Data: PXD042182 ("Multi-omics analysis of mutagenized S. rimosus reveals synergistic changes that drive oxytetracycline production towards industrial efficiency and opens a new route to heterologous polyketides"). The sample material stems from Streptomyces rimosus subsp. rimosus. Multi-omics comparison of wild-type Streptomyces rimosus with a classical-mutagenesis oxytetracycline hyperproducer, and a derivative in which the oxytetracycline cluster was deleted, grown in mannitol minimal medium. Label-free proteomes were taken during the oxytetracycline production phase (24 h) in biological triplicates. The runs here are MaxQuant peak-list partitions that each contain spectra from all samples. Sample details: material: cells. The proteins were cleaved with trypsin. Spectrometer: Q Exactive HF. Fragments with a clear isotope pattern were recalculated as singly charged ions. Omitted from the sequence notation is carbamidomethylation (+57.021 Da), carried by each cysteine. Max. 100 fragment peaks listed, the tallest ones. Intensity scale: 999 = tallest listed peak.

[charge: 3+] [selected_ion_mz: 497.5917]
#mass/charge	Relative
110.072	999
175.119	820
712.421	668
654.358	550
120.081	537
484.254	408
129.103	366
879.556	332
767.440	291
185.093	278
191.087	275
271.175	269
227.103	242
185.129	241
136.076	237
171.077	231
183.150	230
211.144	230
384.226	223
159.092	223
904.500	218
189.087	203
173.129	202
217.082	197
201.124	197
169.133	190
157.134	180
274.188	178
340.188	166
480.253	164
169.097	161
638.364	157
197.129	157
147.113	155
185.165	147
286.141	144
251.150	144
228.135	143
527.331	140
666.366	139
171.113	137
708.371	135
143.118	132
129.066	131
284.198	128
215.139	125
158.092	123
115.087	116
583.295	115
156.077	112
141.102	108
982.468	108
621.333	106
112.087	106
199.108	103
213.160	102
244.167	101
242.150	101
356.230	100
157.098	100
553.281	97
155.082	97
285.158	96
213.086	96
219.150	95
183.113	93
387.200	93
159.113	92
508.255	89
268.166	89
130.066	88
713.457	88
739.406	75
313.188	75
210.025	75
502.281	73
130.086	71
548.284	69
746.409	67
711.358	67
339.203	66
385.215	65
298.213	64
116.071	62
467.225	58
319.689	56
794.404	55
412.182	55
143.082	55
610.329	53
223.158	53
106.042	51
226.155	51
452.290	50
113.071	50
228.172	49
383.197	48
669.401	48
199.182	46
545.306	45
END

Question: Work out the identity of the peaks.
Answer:
y1 +R: 175.119
y3 +PD: 387.200
y4 +P: 484.254
y6 +GL: 654.358
y7 +L: 767.440
y7^2: 384.226
y8 +H: 904.500
b2 +TD: 217.082
y1-17: 158.092
y4-17: 467.225
a2: 189.087
internal GLA: 242.150
internal GLP: 268.166
internal LGL: 284.198
internal DGL: 286.141
immonium H: 110.072
immonium R-17: 112.087

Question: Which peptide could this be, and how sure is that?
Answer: {"TDGLAEHLGLPPDR": "confident"}

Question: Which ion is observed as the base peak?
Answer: The ion at m/z 110.072 is immonium H, corresponding to the immonium ion of histidine.

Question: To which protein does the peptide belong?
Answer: D-inositol 3-phosphate glycosyltransferase (SRIMR7_08435, A0ABY3Z0Y8), residues 191 to 204.

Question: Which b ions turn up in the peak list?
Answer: b2.

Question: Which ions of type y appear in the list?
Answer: y1, y3, y4, y6, y7 and y8.